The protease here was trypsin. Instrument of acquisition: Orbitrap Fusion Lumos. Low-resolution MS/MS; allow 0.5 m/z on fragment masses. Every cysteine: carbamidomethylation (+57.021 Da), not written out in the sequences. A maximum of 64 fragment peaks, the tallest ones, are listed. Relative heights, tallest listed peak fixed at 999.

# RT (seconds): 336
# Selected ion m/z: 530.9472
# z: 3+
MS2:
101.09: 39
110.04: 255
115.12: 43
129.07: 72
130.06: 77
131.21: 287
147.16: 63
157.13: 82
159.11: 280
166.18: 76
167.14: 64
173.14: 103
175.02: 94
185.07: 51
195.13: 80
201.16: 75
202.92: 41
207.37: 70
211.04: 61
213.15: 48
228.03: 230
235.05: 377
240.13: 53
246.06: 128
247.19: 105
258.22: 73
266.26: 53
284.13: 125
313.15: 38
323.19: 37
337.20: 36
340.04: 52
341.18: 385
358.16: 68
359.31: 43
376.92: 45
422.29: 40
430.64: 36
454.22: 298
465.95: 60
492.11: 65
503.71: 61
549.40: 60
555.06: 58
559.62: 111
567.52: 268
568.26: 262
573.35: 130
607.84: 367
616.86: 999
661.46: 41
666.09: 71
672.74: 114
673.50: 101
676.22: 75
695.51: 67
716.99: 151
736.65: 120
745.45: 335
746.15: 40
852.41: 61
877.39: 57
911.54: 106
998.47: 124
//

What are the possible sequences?
1. TGSLPHSSEQLLGHK - confident, 99%

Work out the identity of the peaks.
110.04 H immonium | 129.07 y_1-H2O | 130.06 y_1-NH3 | 147.16 y_1 | 159.11 b_2 | 228.03 b_3-H2O | 246.06 b_3 | 284.13 y_2 | 323.19 y_3-H2O | 341.18 y_3 | 454.22 y_4 | 503.71 b_10-H2O 2+ | 549.40 y_5-H2O | 568.26 y_10 2+ | 607.84 y_11-H2O 2+ | 616.86 y_11 2+ | 695.51 y_6 | 716.99 y_13 2+ | 745.45 y_14 2+ | 911.54 y_8 | 998.47 y_9